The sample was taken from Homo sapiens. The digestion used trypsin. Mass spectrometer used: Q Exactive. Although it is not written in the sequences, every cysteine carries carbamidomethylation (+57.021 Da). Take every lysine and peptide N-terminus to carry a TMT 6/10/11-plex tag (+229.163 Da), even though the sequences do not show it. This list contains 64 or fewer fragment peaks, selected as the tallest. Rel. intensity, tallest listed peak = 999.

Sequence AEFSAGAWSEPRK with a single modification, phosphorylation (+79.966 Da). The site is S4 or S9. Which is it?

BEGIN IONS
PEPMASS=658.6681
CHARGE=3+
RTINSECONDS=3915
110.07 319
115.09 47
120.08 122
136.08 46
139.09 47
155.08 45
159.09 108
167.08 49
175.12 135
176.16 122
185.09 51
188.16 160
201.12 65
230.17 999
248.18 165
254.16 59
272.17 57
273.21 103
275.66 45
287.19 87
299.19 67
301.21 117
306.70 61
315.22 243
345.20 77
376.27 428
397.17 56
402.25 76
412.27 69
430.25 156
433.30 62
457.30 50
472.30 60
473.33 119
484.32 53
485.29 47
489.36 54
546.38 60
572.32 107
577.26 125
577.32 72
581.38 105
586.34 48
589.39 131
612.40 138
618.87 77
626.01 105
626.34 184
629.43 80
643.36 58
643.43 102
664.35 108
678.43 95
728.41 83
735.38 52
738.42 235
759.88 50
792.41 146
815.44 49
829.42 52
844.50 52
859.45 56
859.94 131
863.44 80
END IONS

A modification at S9 accounts for b4 at 664.35, b6 at 792.41 and b7 at 863.44, whereas one at S4 does not. AEFSAGAWS(ph)EPRK, modified at S9.

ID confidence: 99%
Assignments: 120.08 imm F; 159.09 imm W; 230.17 tag ion; 273.21 a1; 301.21 b1; 306.70 y3-NH3 2+; 315.22 y3 2+; 376.27 y1; 402.25 a2; 430.25 b2; 577.32 b3; 612.40 y3-NH3; 626.01 precursor-H3PO4 3+; 626.34 precursor-H3PO4 3+ isotope; 629.43 y3; 664.35 b4; 735.38 b5; 792.41 b6; 863.44 b7